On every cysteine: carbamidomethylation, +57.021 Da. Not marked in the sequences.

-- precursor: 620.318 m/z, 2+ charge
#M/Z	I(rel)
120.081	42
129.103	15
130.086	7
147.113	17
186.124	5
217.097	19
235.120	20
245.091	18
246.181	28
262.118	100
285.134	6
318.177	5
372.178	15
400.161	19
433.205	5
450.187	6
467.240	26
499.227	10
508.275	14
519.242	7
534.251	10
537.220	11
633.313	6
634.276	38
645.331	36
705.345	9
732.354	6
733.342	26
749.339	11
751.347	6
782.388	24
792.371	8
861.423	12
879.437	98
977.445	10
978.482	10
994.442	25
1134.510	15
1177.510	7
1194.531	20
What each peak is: F immonium = 120.08; y(1)-H2O = 129.10; y(1)-NH3 = 130.09; y(1) = 147.11; PH internal = 235.12; b(2)-NH3 = 245.09; y(2) = 246.18; b(2) = 262.12; HF internal = 285.13; PHH internal = 372.18; HFD internal = 400.16; HFDV internal = 499.23; y(4) = 508.28; PHHF internal = 519.24; HHFD internal = 537.22; PHHFD internal = 634.28; y(5) = 645.33; b(6) = 732.35; PHHFDV internal = 733.34; y(6) = 782.39; b(7)-H2O = 861.42; b(7) = 879.44; b(8) = 994.44
Putative peptide: FNVPHHFDVK (99%)
Mods: none
Theoretical neutral mass: 1238.6196 Da
Bonds covered: 7 of 9
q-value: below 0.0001
Protein: DM10 domain-containing protein (g.18644, A0A1B6FPJ2)
Protein positions: 20-29
Observed mass: 1238.621 Da
Order taken from the database: F1-N2, V3-P4

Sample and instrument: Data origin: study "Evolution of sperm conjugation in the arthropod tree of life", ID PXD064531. Sample details: organism: Cuerna striata; material: spermatostyles (pooled from several males); extract: SDS-PAGE gel slice, in-gel tryptic digest; fraction: gel slice 3. The proteins were cleaved with trypsin. MS used: Orbitrap Fusion Lumos.